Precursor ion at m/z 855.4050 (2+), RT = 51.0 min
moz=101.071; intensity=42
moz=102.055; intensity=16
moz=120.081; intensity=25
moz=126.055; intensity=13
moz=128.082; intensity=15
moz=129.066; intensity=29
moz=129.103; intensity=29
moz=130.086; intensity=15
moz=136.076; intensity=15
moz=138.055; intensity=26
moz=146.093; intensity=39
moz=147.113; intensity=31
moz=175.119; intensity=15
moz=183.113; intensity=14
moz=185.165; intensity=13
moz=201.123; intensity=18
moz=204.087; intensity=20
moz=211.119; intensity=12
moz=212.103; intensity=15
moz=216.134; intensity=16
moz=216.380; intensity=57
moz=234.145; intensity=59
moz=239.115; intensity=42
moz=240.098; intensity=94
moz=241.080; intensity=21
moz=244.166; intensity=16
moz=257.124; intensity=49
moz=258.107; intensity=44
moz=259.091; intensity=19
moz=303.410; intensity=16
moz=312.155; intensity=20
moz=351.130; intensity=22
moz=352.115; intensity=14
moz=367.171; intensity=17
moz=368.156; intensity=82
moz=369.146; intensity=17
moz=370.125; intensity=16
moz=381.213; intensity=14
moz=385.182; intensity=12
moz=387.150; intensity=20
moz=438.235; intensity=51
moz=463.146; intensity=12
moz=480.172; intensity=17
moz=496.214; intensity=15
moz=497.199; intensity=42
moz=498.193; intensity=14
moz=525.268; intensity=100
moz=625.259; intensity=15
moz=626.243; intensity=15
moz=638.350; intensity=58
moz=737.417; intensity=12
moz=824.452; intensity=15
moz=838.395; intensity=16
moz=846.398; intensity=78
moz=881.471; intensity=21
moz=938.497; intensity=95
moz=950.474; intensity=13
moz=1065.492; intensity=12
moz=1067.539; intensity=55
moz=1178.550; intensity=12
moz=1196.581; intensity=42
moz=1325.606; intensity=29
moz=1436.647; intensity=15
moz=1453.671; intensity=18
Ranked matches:
  QQQEEEGGSVLSGFSK, 0.99
Bond coverage: 14 of 15 | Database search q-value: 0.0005
Fragment annotation:
  147.113 y1
  234.145 y2
  381.213 y3
  438.235 y4
  525.268 y5
  638.350 y6
  737.417 y7
  824.452 y8
  881.471 y9
  938.497 y10
  1067.539 y11
  1196.581 y12
  1325.606 y13
  1453.671 y14
  257.124 b2
  385.182 b3
  129.103 y1-H2O
  130.086 y1-NH3
  216.134 y2-H2O
  1436.647 y14-NH3
  239.115 b2-H2O
  240.098 b2-NH3
  367.171 b3-H2O
  368.156 b3-NH3
  496.214 b4-H2O
  497.199 b4-NH3
  625.259 b5-H2O
  626.243 b5-NH3
  101.071 a1
  846.398 precursor-H2O(2+)
  183.113 int(LS-H2O)
  201.123 int(LS)
  241.080 int(EE-H2O)
  258.107 int(QE)
  259.091 int(EE)
  387.150 int(QEE)
  102.055 imm(E)
  120.081 imm(F)

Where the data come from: Peptides were generated by digestion with trypsin. Peptide fragmentation: HCD.